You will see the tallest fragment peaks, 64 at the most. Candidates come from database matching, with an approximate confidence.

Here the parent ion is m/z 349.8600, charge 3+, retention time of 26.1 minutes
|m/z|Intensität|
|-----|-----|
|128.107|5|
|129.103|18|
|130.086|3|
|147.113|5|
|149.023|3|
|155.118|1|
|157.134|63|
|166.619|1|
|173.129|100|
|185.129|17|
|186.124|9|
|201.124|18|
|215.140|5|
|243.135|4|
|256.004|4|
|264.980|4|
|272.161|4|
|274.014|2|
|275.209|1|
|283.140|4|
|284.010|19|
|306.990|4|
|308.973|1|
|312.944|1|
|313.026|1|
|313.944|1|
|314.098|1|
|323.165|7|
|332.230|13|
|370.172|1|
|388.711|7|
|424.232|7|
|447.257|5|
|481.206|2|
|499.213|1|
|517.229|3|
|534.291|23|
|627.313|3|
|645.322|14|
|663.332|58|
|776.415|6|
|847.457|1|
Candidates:
#1 SLAIESDGKK (0.99)
Mods: none; Monoisotopic mass: 1046.5608 Da; Error: -2.5 ppm; Cleavages seen: 8 of 9; Protein: Phosphatidylcholine transfer protein (PCTP, Q9UKL6); Location: 158-167; Taxon: Homo sapiens; Measured neutral mass: 1046.558 Da
Annotation:
y1-H2O 129.103
y1-NH3 130.086
y1 147.113
internal LA-CO 157.134
y3++ 166.619
a2 173.129
internal LA 185.129
internal GK 186.124
b2 201.124
internal IE-CO 215.140
internal IE 243.135
b3 272.161
y2 275.209
y6-H2O++ 323.165
y3 332.230
y7++ 388.711
y8++ 424.232
y4 447.257
y5 534.291
y6-H2O 645.322
y6 663.332
y7 776.415
y8 847.457

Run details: The sample material stems from Homo sapiens. The peptide ions were fragmented by HCD.